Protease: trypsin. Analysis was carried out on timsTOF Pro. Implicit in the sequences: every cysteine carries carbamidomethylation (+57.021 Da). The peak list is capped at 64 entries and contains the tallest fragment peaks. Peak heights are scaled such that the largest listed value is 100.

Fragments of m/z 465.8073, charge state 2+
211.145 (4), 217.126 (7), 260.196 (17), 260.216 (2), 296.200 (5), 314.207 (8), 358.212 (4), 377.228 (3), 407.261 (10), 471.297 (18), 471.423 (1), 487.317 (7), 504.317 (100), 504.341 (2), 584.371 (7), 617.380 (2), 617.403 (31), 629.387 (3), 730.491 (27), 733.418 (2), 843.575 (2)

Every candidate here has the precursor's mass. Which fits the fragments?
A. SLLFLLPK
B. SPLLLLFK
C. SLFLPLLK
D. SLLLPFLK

Answer D: SLLLPFLK. The counts of b and y ions that match are 4 for A, 2 for B, 3 for C and 7 for D.

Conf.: confident, 99%
Assignments:
ion	m/z
y2	260.20
y3	407.26
y4	504.32
y5	617.40
y6	730.49
y7	843.58
b3	314.21
b3-H2O	296.20
internal-LP	211.15
internal-LPF	358.21
internal-LLPF	471.30